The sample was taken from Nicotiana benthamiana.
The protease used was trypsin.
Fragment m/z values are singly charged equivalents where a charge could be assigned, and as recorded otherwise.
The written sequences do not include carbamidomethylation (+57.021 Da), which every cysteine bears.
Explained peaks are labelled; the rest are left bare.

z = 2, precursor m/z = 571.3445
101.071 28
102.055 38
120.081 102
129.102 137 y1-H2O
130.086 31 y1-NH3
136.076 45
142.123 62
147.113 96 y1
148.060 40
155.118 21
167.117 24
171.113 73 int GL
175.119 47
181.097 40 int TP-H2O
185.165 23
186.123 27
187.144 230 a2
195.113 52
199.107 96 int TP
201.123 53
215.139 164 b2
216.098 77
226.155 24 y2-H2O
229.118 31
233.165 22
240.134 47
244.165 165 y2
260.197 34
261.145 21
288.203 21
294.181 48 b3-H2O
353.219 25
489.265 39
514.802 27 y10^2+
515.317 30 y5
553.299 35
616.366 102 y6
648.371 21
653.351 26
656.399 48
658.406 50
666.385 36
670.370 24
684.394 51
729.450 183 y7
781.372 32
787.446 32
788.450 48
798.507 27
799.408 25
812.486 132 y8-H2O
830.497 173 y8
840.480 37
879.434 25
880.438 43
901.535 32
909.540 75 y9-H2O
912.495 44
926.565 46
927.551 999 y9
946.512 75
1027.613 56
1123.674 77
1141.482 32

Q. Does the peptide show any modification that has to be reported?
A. No modification to report.

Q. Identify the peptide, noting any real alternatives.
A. ITPTLTTGLPK (0.99)

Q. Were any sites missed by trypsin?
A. No missed sites.